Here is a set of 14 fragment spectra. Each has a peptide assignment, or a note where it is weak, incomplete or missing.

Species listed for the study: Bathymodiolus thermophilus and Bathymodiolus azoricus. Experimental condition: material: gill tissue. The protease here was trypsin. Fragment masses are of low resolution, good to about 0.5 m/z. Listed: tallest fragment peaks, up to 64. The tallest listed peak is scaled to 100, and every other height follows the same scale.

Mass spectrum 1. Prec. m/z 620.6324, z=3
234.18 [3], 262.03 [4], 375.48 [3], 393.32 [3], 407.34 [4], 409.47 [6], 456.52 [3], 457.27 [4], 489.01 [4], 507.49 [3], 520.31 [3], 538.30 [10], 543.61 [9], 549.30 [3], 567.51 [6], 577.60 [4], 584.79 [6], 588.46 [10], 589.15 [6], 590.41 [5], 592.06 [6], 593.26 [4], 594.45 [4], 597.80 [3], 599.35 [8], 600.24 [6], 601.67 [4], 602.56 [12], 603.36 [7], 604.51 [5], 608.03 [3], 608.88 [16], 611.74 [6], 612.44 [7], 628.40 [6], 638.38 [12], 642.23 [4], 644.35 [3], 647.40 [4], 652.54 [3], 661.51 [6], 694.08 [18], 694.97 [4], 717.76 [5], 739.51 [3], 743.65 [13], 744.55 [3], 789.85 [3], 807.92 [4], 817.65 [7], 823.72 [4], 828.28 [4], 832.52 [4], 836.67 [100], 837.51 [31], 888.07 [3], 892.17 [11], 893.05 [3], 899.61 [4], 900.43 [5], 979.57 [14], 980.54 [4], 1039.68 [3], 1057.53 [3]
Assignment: STGEVMGIGKDFASAFDK [confident, 99%]
What each peak is: y3 = 409.47 | y5 = 567.51 | y6 = 638.38 | y8 = 900.43 | y10^2 = 543.61 | y13^2 = 694.08 | y14^2 = 743.65 | y16^2 = 836.67 | b9 = 832.52 | b11^2 = 538.30

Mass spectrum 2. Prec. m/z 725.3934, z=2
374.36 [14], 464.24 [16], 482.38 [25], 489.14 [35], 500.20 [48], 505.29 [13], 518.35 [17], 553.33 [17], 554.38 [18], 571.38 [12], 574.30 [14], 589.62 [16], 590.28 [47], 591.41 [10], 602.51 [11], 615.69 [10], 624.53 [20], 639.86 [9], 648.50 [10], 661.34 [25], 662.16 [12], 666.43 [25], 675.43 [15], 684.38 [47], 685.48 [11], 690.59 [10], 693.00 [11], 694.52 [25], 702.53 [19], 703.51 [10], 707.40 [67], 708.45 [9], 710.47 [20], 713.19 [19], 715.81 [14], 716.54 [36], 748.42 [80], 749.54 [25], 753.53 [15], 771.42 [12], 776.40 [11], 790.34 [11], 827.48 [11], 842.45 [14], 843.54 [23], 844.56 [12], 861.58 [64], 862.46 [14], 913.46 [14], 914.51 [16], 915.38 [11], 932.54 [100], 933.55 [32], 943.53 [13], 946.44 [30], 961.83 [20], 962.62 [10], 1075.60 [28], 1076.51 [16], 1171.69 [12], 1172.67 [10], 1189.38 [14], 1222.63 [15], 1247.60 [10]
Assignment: TTTTIALSATDINK [confident, 99%]
What each peak is: y3 = 374.36 | y4 = 489.14 | y5 = 590.28 | y6 = 661.34 | y7 = 748.42 | y8 = 861.58 | y9 = 932.54 | y12 = 1247.60 | y12^2 = 624.53 | b5 = 518.35 | b7 = 702.53 | y9-18 = 914.51 | b5-18 = 500.20 | b6-18 = 571.38 | b7-18 = 684.38 | b8-18 = 771.42 | b9-18 = 842.45 | b10-18 = 943.53 | b12-18 = 1171.69 | prec-18^2 = 716.54 | y5 M+1 = 591.41 | y6 M+1 = 662.16 | b7-18 M+1 = 685.48 | b7 M+1 = 703.51 | y7 M+1 = 749.54 | y8 M+1 = 862.46 | y9-18 M+1 = 915.38 | y9 M+1 = 933.55 | b12-18 M+1 = 1172.67

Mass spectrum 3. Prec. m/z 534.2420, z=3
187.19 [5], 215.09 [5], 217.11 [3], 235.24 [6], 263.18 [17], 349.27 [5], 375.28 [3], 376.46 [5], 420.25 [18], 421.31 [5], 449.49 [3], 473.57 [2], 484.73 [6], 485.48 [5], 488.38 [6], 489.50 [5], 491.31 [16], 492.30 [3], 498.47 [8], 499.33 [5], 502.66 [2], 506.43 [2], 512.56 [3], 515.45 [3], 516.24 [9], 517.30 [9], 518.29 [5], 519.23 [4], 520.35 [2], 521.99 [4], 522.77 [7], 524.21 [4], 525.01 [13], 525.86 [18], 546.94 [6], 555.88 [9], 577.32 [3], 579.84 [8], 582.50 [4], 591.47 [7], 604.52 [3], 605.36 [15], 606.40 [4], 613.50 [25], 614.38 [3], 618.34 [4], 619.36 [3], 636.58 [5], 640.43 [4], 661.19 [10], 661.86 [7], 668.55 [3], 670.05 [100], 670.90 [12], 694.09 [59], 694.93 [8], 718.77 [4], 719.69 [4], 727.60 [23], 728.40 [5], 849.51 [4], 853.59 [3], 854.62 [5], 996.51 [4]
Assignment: FDIDKDDFNAASDK [confident, 99%]
What each peak is: y3 = 349.27 | y4 = 420.25 | y6 = 605.36 | y11^2 = 613.50 | y12^2 = 670.05 | y13^2 = 727.60 | b2 = 263.18 | b8 = 996.51 | a2 = 235.24 | y5 or b4 = 491.31 | y10^2 or b9^2 = 555.88 | y4 M+1 = 421.31 | y6 M+1 = 606.40

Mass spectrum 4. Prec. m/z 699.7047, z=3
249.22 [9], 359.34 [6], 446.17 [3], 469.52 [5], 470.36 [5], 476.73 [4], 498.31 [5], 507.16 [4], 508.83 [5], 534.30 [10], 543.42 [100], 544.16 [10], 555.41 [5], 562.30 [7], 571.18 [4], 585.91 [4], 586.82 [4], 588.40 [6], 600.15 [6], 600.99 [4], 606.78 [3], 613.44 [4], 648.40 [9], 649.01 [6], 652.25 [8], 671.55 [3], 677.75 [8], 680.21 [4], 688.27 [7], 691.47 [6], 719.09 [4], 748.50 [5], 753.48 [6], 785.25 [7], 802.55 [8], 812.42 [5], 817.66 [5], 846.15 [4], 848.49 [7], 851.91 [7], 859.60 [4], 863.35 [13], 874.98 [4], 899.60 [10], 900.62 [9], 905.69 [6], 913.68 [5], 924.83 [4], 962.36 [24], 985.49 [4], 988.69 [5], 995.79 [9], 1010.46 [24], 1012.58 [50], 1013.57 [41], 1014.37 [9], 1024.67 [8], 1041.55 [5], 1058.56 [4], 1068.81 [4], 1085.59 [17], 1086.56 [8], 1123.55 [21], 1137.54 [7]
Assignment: LPQLNSVFIPEGVDDAQVR [probable, 90%]
What each peak is: y5 = 588.40 | y7 = 802.55 | y8 = 859.60 | y9 = 988.69 | y10 = 1085.59 | y10^2 = 543.42 | b8 = 899.60 | b9 = 1012.58 | b10^2 = 555.41 | b12^2 = 648.40 | b16^2 = 848.49 | b18^2 = 962.36 | y10-18^2 = 534.30 | y10 M+1 = 1086.56

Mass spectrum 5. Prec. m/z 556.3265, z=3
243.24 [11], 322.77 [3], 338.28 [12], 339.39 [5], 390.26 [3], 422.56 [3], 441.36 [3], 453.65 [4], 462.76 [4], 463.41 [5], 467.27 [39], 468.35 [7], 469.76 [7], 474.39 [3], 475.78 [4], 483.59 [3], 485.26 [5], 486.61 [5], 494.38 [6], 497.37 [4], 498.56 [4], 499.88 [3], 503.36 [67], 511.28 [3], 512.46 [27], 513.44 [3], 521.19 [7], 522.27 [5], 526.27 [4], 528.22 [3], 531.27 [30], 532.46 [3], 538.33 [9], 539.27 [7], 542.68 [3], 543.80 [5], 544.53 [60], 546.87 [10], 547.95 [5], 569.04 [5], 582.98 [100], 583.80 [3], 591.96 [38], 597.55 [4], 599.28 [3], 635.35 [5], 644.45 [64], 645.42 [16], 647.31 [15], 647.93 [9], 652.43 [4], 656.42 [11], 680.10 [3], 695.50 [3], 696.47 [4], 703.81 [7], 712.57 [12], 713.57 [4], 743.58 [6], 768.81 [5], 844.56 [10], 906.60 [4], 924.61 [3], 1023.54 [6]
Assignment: ELLEPLQTVIGVVEK [confident, 99%]
What each peak is: y4 = 474.39 | y5 = 531.27 | y6 = 644.45 | y7 = 743.58 | y8 = 844.56 | y11^2 = 591.96 | y12^2 = 656.42 | b2 = 243.24 | b4 = 485.26 | b6 = 695.50 | b8 = 924.61 | b9 = 1023.54 | b9^2 = 512.46 | y11-18^2 = 582.98 | b3-18 = 338.28 | b4-18 = 467.27 | b9-18^2 = 503.36 | b12^2 or y12-18^2 = 647.31 | b4-18 M+1 = 468.35 | y5 M+1 = 532.46 | y6 M+1 = 645.42

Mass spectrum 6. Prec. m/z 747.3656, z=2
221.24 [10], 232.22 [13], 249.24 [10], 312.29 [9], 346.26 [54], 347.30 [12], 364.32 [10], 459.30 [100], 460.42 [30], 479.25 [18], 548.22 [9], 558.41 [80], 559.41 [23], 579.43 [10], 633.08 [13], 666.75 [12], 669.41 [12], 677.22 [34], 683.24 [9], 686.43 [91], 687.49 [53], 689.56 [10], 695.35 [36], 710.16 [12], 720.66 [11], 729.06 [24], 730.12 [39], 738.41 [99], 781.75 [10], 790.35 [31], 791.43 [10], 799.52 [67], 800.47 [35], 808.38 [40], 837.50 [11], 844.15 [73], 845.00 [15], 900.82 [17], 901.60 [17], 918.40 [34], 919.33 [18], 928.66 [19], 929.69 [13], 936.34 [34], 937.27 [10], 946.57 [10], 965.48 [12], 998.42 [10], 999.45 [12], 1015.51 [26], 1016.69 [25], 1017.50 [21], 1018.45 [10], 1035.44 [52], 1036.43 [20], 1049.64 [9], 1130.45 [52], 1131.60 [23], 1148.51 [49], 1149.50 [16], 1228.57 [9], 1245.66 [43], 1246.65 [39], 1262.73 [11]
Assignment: TFDDSEIQVLNGR [confident, 99%]
What each peak is: y2 = 232.22 | y3 = 346.26 | y4 = 459.30 | y5 = 558.41 | y6 = 686.43 | y7 = 799.52 | y8 = 928.66 | y9 = 1015.51 | y10 = 1130.45 | y11 = 1245.66 | b2 = 249.24 | b3 = 364.32 | b4 = 479.25 | b6 = 695.35 | b7 = 808.38 | b8 = 936.34 | b9 = 1035.44 | b10 = 1148.51 | b11 = 1262.73 | y6-17 = 669.41 | y11-17 = 1228.57 | b5-18 = 548.22 | b7-18 = 790.35 | b8-18 = 918.40 | a2 = 221.24 | prec-18^2 = 738.41 | y4 M+1 = 460.42 | y5 M+1 = 559.41 | y6 M+1 = 687.49 | b7-18 M+1 = 791.43 | y7 M+1 = 800.47 | b8-18 M+1 = 919.33 | y8 M+1 = 929.69 | b8 M+1 = 937.27 | b9 M+1 = 1036.43 | b10 M+1 = 1149.50 | y11 M+1 = 1246.65

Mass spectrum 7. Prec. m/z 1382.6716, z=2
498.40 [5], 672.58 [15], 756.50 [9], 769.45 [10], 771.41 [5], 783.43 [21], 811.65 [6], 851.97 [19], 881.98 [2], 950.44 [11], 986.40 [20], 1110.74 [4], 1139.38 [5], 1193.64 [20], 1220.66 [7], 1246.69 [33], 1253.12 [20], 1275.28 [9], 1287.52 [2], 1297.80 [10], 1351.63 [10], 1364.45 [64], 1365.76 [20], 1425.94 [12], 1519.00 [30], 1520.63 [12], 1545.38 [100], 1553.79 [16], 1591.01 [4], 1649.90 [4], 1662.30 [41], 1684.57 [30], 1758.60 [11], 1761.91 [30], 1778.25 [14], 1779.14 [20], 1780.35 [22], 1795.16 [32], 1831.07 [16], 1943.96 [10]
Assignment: SQGGASQQGGQPQQQAQQAQVTQAQPK [probable, 90%]
What each peak is: y6 = 672.58 | y7 = 771.41 | y12 = 1297.80 | y13 = 1425.94 | y14 = 1553.79 | y16 = 1779.14 | y21^2 = 1139.38 | y24^2 = 1246.69 | y25^2 = 1275.28 | b11 = 986.40 | b18 = 1795.16 | b9-18 = 783.43 | b13-18 = 1193.64 | b17-17 = 1649.90

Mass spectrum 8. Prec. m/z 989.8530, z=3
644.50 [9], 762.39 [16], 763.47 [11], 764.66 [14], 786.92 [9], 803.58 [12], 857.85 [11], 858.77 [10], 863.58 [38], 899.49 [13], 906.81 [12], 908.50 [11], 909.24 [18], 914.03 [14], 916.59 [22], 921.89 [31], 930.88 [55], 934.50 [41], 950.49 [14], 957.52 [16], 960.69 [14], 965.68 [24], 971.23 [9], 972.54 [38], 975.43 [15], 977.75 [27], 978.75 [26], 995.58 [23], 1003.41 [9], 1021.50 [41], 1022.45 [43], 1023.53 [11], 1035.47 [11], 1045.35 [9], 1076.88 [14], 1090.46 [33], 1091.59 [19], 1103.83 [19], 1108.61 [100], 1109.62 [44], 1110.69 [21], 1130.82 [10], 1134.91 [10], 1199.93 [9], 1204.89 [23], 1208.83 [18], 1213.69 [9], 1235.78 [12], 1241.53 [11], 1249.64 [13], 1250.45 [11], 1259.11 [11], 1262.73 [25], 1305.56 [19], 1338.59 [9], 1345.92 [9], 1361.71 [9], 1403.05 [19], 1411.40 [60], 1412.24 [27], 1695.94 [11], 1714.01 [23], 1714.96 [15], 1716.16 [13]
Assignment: SSNYTIDTLIPVIESVTLSATDSNSIVK [probable, 90%]
What each peak is: y7 = 762.39 | y8 = 863.58 | y9 = 934.50 | y10 = 1021.50 | y12 = 1235.78 | y18^2 = 930.88 | y24^2 = 1259.11 | b9 = 995.58 | b10 = 1108.61 | b21^2 = 1103.83 | b23^2 = 1204.89 | b25^2 = 1305.56 | b26^2 = 1361.71 | b27^2 = 1411.40 | y9-18 = 916.59 | b10-18 = 1090.46 | b10 M+1 = 1109.62

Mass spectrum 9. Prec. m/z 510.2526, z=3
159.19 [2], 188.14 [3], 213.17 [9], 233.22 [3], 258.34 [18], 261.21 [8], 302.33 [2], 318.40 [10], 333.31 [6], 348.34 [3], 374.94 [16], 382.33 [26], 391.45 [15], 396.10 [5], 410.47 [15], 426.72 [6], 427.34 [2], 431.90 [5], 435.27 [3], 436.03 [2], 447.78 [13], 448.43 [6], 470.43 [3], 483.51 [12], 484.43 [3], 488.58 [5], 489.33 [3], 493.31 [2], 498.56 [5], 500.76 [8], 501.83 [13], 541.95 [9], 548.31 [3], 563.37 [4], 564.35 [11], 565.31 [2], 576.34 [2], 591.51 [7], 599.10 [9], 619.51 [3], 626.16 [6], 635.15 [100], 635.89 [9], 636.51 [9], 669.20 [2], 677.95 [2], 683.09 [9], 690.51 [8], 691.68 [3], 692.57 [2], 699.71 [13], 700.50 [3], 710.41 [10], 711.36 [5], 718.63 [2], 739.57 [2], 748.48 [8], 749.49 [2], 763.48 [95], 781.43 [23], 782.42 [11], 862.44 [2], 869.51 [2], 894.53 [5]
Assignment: HSPELAIAM(+15.99)ETWK [confident, 99%]
What each peak is: y2 = 333.31 | y4 = 563.37 | y5 = 710.41 | y6 = 781.43 | y6^2 = 391.45 | y7 = 894.53 | y7^2 = 447.78 | y8^2 = 483.51 | b5 = 564.35 | b6^2 = 318.40 | b7 = 748.48 | b7^2 = 374.94 | b8^2 = 410.47 | b10^2 = 548.31 | b11^2 = 599.10 | y6-18^2 = 382.33 | b12-18^2 = 683.09 | imm(W) = 159.19 | b5 M+1 = 565.31 | y5 M+1 = 711.36 | b7 M+1 = 749.49 | y6 M+1 = 782.42

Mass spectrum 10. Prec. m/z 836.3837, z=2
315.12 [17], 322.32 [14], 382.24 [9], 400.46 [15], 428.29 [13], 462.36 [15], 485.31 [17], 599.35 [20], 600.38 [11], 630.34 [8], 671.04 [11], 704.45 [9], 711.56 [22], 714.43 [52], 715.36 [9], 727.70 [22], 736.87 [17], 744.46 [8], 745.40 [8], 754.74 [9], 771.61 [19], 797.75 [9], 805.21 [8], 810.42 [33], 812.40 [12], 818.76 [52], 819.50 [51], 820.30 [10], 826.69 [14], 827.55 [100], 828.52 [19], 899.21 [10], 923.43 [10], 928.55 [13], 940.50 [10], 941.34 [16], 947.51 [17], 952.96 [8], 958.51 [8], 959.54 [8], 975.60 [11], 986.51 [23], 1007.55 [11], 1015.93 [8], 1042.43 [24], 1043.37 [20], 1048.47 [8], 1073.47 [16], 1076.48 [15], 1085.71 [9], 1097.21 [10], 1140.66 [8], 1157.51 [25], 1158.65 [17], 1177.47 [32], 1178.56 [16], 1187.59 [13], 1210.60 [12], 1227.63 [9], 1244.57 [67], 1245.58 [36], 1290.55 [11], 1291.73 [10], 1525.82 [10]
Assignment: AENLSDNTLDNYFR [confident, 99%]
What each peak is: y2 = 322.32 | y3 = 485.31 | y4 = 599.35 | y5 = 714.43 | y7 = 928.55 | y8 = 1042.43 | y9 = 1157.51 | y10 = 1244.57 | b3 = 315.12 | b4 = 428.29 | b6 = 630.34 | b7 = 744.46 | b9 = 958.51 | b10 = 1073.47 | b11 = 1187.59 | y6-17 = 810.42 | b9-18 = 940.50 | b9-17 = 941.34 | prec-18^2 = 827.55 | y5 M+1 = 715.36 | y8 M+1 = 1043.37 | y9 M+1 = 1158.65 | y10 M+1 = 1245.58

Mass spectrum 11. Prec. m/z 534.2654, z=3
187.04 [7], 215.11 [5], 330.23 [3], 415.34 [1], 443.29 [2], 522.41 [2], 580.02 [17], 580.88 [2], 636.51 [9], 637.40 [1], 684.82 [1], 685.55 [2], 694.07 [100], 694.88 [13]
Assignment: DVDLSADTTHNITAK [possible, 60%]
What each peak is: y11^2 = 580.02 | y12^2 = 636.51 | y13^2 = 694.07 | b2 = 215.11 | b3 = 330.23 | a2 = 187.04

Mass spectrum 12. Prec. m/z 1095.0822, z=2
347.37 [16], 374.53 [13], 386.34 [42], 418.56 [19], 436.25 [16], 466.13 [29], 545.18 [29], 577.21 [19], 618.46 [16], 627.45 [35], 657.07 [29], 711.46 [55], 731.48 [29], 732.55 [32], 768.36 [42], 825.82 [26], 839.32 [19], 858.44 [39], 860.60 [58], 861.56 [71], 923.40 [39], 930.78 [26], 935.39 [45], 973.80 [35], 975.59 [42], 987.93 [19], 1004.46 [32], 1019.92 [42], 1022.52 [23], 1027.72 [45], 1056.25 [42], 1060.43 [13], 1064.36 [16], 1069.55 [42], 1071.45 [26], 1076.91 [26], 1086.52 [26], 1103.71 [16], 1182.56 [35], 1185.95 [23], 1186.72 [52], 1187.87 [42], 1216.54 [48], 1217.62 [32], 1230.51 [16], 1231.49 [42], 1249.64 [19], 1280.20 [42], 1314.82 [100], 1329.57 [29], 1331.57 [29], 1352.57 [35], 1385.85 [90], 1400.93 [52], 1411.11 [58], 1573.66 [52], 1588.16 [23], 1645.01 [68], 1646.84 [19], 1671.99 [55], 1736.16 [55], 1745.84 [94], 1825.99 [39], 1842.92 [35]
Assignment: DLNTTGDSAEVIIELVTAISK [confident, 99%]
What each peak is: y3 = 347.37 | y4 = 418.56 | y6 = 618.46 | y7 = 731.48 | y8 = 860.60 | y9 = 973.80 | y11 = 1185.95 | y12 = 1314.82 | y13 = 1385.85 | y15 = 1588.16 | y16 = 1645.01 | y17 = 1745.84 | b5 = 545.18 | b10 = 1004.46 | b11 = 1103.71 | b12 = 1216.54 | b13 = 1329.57 | b18 = 1842.92 | b9-17 = 858.44 | b12 M+1 = 1217.62

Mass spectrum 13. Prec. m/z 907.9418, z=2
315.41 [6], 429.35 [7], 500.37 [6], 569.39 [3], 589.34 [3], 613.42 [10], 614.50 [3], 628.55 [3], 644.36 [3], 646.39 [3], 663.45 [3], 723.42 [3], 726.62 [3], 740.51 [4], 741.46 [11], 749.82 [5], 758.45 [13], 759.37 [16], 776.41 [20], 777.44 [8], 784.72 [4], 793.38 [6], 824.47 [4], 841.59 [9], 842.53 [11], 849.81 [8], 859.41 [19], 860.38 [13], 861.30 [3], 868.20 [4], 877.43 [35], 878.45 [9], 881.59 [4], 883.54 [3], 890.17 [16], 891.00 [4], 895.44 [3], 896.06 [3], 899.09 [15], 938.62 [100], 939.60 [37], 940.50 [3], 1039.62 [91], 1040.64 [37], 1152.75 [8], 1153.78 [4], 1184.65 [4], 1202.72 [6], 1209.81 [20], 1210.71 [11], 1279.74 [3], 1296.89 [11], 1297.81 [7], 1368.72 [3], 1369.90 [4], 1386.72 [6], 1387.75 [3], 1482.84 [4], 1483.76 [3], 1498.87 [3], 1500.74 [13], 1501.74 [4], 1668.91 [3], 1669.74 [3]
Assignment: DNSSDSGLTPDLLANPAK [confident, 99%]
What each peak is: y3 = 315.41 | y4 = 429.35 | y5 = 500.37 | y6 = 613.42 | y7 = 726.62 | y8 = 841.59 | y9 = 938.62 | y10 = 1039.62 | y11 = 1152.75 | y12 = 1209.81 | y13 = 1296.89 | y15 = 1498.87 | b7 = 663.45 | b8 = 776.41 | b9 = 877.43 | b12 = 1202.72 | b14 = 1386.72 | b15 = 1500.74 | b17 = 1668.91 | y8-17 = 824.47 | y13-17 = 1279.74 | b6-17 = 589.34 | b7-17 = 646.39 | b8-18 = 758.45 | b8-17 = 759.37 | b9-18 = 859.41 | b12-18 = 1184.65 | b14-18 = 1368.72 | b15-18 = 1482.84 | prec-18^2 = 899.09 | y6 M+1 = 614.50 | b8 M+1 = 777.44 | b9 M+1 = 878.45 | y9 M+1 = 939.60 | y10 M+1 = 1040.64 | y11 M+1 = 1153.78 | y12 M+1 = 1210.71 | b14 M+1 = 1387.75 | b15 M+1 = 1501.74 | b17 M+1 = 1669.74

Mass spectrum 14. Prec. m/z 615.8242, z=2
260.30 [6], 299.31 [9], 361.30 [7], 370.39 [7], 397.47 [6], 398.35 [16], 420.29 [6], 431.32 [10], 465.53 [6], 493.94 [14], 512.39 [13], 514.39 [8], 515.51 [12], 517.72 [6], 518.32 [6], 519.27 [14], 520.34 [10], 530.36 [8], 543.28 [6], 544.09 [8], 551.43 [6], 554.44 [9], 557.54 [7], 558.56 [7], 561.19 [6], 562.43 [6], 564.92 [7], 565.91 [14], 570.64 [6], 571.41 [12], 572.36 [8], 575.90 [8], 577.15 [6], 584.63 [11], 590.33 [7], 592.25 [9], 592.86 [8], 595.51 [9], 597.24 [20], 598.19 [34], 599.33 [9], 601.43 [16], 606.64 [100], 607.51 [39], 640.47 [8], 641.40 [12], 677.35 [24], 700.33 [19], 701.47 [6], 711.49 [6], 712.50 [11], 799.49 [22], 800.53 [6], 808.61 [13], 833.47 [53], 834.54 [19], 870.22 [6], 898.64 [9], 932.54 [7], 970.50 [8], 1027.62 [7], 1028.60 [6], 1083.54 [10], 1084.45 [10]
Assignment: VGAAVGVSAGTGER [confident, 98%]
What each peak is: y3 = 361.30 | y5 = 519.27 | y6 = 590.33 | y7 = 677.35 | y9 = 833.47 | y10 = 932.54 | b4 = 299.31 | b5 = 398.35 | b7 = 554.44 | b8 = 641.40 | b9 = 712.50 | a5 = 370.39 | prec-18^2 = 606.64 | y9 M+1 = 834.54